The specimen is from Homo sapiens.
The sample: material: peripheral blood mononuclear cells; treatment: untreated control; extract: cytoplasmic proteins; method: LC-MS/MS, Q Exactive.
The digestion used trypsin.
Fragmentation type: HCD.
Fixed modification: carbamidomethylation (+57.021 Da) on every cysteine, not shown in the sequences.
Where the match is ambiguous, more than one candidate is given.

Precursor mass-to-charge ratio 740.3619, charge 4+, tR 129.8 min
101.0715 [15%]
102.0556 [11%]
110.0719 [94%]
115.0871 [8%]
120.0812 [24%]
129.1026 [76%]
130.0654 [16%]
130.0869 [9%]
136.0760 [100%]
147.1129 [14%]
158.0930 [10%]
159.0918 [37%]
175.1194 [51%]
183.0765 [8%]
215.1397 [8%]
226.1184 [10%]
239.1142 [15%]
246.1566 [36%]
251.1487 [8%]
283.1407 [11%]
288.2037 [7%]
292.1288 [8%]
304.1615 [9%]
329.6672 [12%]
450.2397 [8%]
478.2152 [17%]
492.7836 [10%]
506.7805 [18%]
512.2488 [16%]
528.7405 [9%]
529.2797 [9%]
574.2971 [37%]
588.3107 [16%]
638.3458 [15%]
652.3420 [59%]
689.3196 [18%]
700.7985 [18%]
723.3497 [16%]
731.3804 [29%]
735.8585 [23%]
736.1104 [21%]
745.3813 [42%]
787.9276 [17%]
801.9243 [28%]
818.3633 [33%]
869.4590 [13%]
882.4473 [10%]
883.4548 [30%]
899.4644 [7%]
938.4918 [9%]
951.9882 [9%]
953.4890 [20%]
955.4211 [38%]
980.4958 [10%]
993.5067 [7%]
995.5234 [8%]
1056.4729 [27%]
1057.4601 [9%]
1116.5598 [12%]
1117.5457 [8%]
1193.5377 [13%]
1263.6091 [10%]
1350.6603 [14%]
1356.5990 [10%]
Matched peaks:
* 175.12 = y1 +R
* 246.16 = y2 +A
* 574.30 = y5 +AQE
* 689.32 = y6 +D
* 818.36 = y7 +E
* 955.42 = y8 +H
* 478.22 = y8++
* 1056.47 = y9 +T
* 528.74 = y9++
* 1193.54 = y10 +H
* 1356.60 = y11 +Y
* 529.28 = b4
* 329.67 = b5++ +E
* 899.46 = b8 +ALG
* 450.24 = b8++
* 506.78 = b9++ +L
* 588.31 = b10++ +Y
* 652.34 = b11++ +Q
* 745.38 = b12++ +W
* 801.92 = b13++ +I
* 883.45 = b14++ +Y
* 951.99 = b15++ +H
* 158.09 = y1-NH3
* 882.45 = b8-NH3
* 995.52 = b9-NH3
* 993.51 = b16-H2O++
* 735.86 = prec-H2O++++
* 736.11 = prec-NH3++++
* 239.11 = int(HT)
* 292.13 = int(YQ)
* 101.07 = imm. Q
* 102.06 = imm. E
* 110.07 = imm. H
* 136.08 = imm. Y
* 159.09 = imm. W
First choice: SRREEALGLYQWIYHTHEDAQEAR
P(correct): 0.99
Next best: none in contention
Modified residues: none
Chemical formula: C129H192N40O41
Calculated mass: 2957.4169 Da
Source protein: Phosphatidylinositol 3,4,5-trisphosphate-dependent Rac exchanger 1 protein (PREX1, Q8TCU6)
Protein positions: 776-799
Organism: Homo sapiens